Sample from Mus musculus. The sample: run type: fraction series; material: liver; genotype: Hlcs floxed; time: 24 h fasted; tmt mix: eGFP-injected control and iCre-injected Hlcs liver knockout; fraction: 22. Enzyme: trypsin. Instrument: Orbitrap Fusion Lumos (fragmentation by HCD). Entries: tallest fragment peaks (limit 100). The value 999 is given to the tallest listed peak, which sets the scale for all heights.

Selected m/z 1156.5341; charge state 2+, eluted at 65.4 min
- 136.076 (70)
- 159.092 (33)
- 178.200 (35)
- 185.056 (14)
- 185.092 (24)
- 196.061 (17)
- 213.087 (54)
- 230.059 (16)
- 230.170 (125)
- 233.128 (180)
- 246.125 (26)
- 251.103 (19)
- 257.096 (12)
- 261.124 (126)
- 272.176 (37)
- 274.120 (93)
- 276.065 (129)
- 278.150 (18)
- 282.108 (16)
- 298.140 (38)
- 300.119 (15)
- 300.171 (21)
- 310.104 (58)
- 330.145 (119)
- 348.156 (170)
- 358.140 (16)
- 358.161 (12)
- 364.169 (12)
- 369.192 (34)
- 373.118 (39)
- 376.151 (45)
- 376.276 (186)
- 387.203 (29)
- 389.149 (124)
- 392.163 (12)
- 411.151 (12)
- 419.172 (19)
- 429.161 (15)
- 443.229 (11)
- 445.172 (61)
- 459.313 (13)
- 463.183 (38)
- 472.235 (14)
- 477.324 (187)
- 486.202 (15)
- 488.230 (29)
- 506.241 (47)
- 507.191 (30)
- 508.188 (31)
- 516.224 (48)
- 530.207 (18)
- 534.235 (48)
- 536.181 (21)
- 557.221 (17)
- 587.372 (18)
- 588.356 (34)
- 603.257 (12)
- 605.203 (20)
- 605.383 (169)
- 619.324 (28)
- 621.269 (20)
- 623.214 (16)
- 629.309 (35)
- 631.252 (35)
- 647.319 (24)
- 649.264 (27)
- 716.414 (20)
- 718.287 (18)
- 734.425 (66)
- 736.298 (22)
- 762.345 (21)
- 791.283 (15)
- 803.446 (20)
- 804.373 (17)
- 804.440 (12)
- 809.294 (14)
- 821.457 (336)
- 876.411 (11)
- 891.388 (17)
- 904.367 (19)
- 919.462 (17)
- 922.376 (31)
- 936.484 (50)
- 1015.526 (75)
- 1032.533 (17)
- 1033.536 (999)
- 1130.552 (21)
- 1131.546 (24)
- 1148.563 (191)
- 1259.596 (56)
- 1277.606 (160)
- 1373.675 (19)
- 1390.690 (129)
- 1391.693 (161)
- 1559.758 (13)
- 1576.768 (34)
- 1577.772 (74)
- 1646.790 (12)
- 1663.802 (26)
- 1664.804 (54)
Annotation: y1 (376.276) | y2 (477.324) | y3 (605.383) | y4 (734.425) | y5 (821.457) | y6 (936.484) | y7 (1033.536) | y8 (1148.563) | y9 (1277.606) | y10 (1390.690) | y11 (1576.768) | y12 (1663.802) | b2 (274.120) | b3 (389.149) | b4 (486.202) | b5 (649.264) | b6 (736.298) | b7 (922.376) | y2-H2O (459.313) | y3-H2O (587.372) | y3-NH3 (588.356) | y4-H2O (716.414) | y5-H2O (803.446) | y6-NH3 (919.462) | y7-H2O (1015.526) | y8-H2O (1130.552) | y8-NH3 (1131.546) | y9-H2O (1259.596) | y10-NH3 (1373.675) | y12-NH3 (1646.790) | b5-H2O (631.252) | b6-H2O (718.287) | b7-H2O (904.367) | a2 (246.125) | a5 (621.269) | internal DP-CO (185.092) | internal DP (213.087) | internal PY-CO (233.128) | internal YS (251.103) | internal PY (261.124) | internal WL-CO (272.176) | internal C(cam)D (276.065) | internal PDS-H2O (282.108) | internal PDS (300.119) | internal WL (300.171) | internal PYS-H2O (330.145) | internal PYS (348.156) | internal LED (358.161) | internal SWL-H2O (369.192) | internal C(cam)DP (373.118) | internal DPY (376.151) | internal SWL (387.203) | internal PDSE (429.161) | internal DPYS (463.183) | internal PYSW (534.235) | internal C(cam)DPY (536.181) | internal PDSEQ (557.221) | internal PYSWL (647.319) | Y immonium (136.076) | W immonium (159.092) | cleaved tag (230.170) | y10 isotope (1391.693)
Rank 1: IC(cam)DPYSWLEDPDSEQTK(tmt)
Confidence: high
Formula: C98[13C]4H151N22[15N]O36S; Mass error: +0.8 ppm; Cleavages seen: 15 of 16; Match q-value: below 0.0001; Source protein: Prolyl endopeptidase (Prep, Q9QUR6); Residues: 24-40